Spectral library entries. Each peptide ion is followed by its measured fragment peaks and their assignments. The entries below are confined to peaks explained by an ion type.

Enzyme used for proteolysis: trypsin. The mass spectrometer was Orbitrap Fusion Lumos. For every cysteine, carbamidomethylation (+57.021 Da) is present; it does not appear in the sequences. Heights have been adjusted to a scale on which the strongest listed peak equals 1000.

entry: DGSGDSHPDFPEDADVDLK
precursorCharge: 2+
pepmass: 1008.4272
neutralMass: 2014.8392
110.071|524(imm. H)  129.102|343(y(1)-H2O)  130.086|283(y(1)-NH3)  147.113|604(y(1))  197.103|102(int SH-CO)
213.087|80(int PD)  215.102|85(int DV)  225.098|211(int SH)  227.103|79(int PE)  242.186|98(y(2)-H2O)
260.088|99(b(3))  260.196|1000(y(2))  302.098|129(int DAD)  330.129|109(int DVD)  342.129|314(int PED)
360.155|89(int PDF)  375.222|429(y(3))  401.167|113(int DADV)  413.166|102(int PEDA)  414.126|85(b(5)-H2O)
474.290|282(y(4))  501.156|71(b(6)-H2O)  528.192|571(int PEDAD)  589.321|100(y(5))  627.260|106(int PEDADV)
628.232|869(a(7))  638.215|515(b(7)-H2O)  656.226|939(b(7))  660.354|274(y(6))  701.280|121(int PDFPED)
753.282|108(b(8))  775.383|140(y(7))  868.304|383(b(9))  950.914|70(y(18)^2+)  987.376|290(a(10))
997.359|88(b(10)-H2O)  1001.476|494(y(9))  1015.373|834(b(10))  1148.551|358(y(10))  1241.467|127(b(12))
1263.574|72(y(11))  1342.606|82(y(12)-H2O)  1356.488|198(b(13))  1360.624|954(y(12))  1427.531|110(b(14))
1542.555|300(b(15))  1756.637|180(b(17))
END
Certainty: 0.99